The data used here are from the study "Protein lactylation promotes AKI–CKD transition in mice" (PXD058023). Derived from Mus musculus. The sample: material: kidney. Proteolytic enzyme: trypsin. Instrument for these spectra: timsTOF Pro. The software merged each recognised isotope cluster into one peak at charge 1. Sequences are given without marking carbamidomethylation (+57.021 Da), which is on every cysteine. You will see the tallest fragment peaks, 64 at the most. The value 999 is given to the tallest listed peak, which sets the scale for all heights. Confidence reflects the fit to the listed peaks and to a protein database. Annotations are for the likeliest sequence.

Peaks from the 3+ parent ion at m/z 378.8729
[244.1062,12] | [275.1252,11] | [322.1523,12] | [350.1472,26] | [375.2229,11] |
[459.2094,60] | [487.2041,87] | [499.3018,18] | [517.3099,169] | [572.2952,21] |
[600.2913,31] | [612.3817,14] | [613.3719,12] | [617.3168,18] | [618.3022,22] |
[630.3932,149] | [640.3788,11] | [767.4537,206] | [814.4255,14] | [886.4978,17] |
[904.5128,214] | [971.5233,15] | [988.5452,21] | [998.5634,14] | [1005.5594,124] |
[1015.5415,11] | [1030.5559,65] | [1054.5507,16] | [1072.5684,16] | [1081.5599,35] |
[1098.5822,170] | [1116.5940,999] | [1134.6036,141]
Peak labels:
- 517.31: y3
- 630.39: y4
- 767.45: y5
- 904.51: y6
- 1005.56: y7
- 618.30: b5
- 499.30: y3-H2O
- 612.38: y4-H2O
- 613.37: y4-NH3
- 350.15: b3-H2O
- 487.20: b4-H2O
- 244.11: b4-H2O++
- 600.29: b5-H2O
- 814.43: b6-H2O
- 1134.60: precursor
Hits:
* ETHHIK[hydroxyisobutyryl]QR | fairly high
Molecular formula: C48H79N17O15
Theoretical neutral mass: 1133.5942 Da
Mass error: +2.4 ppm
Order taken from the database: K6-R8